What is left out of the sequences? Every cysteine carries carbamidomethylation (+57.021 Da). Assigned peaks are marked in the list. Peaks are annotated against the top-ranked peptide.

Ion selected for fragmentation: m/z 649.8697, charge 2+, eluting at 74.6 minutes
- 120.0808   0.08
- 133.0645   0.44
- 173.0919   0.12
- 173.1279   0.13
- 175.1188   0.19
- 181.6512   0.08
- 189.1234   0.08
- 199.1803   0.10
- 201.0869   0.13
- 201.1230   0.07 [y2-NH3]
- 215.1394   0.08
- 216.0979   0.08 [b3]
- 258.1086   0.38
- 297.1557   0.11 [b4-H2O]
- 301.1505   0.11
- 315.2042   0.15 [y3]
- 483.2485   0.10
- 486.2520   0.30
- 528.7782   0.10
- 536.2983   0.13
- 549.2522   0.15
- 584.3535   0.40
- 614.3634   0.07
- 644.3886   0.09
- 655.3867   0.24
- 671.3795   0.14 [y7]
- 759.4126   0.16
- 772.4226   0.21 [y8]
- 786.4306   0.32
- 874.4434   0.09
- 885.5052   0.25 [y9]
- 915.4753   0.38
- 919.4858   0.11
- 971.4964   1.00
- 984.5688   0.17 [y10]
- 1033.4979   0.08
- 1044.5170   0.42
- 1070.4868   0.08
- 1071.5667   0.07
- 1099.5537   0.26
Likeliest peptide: GGTVVITGLADPAK
How sure: fairly high
Not ruled out: none found
Elemental formula: C57H99N15O19; Monoisotopic mass: 1297.7242 Da; Precursor error: +0.5 ppm; Bond coverage: 6 of 13; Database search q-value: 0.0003; Protein's organism: Mycobacterium tuberculosis; Measured neutral mass: 1297.725 Da
Probably co-isolated: AEGAPDDALWVR [z=2] - y1 175.1188, b2 201.0869, b3 258.1086, y5 644.3886, y6 759.4126, y7 874.4434, y8 971.4964, y10 1099.5537

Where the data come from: The sample was sourced from Mycobacterium tuberculosis H37Rv. Protein cleavage by trypsin. These spectra were measured on Orbitrap Eclipse.